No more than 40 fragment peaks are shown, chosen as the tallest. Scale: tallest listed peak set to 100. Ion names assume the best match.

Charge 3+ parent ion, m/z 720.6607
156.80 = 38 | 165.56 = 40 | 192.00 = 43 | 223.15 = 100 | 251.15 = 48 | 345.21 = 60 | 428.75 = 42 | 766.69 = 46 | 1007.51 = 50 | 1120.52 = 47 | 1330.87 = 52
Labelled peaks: 345.21 = y3 +PTK, 1007.51 = y10, 251.15 = b2 +HI, 223.15 = a2
Sequences that fit:
1. HIDADNEDDKSSTTASQPTK: 60%
2. something else: 40%
Observed mass: 2158.960 Da

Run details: Species sampled: Drosophila melanogaster. Sample conditions: material: whole adult flies; extract: anti-GFP immunoprecipitate. The digestion used trypsin. Acquisition was done on Q Exactive.